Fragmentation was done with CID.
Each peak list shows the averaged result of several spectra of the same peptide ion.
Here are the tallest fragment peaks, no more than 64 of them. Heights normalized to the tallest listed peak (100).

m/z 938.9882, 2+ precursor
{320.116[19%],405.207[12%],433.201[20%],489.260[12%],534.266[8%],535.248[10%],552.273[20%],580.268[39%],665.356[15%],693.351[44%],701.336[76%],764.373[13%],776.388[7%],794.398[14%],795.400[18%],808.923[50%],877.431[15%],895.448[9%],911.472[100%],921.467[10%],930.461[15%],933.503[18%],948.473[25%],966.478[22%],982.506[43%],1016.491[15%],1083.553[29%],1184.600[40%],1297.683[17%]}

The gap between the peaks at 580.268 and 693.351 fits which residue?
For a gap of 113.083, the match is leucine or isoleucine (L/I), with residue mass 113.084.

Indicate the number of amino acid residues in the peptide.
17 residues long.

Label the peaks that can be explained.
y4 489.260 | y6 701.336 | y8 911.472 | y9 982.506 | y10 1083.553 | y11 1184.600 | y12 1297.683 | b3 320.116 | b4 433.201 | b5 580.268 | b6 693.351 | b7 794.398 | b8 895.448 | b9 966.478 | b7-H2O 776.388 | b8-H2O 877.431 | b9-H2O 948.473 | a4 405.207 | a5 552.273 | a6 665.356 | precursor-NH3^2 930.461

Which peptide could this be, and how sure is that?
GFDLFITTAPIPDLNDK
Match confidence: confident, 99%
Could also be: -

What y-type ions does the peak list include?
y4, y6, y8, y9, y10, y11 and y12.

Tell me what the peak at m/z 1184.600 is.
The ion y11 gives the peak at m/z 1184.600; it corresponds to the last 11 residues (TTAPIPDLNDK), charge 1+.

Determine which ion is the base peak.
The signal at m/z 911.472 is annotated y8: the last 8 residues (PIPDLNDK), charge 1+.